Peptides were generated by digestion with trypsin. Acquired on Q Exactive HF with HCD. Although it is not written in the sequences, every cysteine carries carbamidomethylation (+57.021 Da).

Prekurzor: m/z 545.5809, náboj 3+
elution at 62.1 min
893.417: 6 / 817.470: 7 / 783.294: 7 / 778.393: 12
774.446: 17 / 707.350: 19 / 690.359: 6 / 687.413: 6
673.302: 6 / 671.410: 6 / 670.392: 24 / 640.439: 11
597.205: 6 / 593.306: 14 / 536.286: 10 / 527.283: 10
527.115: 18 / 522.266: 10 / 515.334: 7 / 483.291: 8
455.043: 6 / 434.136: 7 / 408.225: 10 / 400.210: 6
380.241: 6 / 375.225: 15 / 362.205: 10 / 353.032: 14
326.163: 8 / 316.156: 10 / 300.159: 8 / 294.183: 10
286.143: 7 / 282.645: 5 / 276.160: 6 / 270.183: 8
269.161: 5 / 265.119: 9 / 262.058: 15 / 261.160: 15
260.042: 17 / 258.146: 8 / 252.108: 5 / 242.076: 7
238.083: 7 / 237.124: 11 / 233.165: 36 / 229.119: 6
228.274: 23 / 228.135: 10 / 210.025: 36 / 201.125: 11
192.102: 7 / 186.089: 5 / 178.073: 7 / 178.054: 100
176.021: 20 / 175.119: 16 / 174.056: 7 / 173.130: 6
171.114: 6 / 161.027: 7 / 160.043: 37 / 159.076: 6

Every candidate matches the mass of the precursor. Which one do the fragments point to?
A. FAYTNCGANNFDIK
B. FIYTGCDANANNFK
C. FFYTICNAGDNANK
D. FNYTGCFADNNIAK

Answer: B
Series b and y, matched ions: 1 for A, 8 for B, 1 for C and 0 for D.

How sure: 99%
Identified fragments: {"a2": 233.165, "b2": 261.160, "y2": 294.183, "y3": 408.225, "y4": 522.266, "y5": 593.306, "y6": 707.350, "y7": 778.393, "y8": 893.417}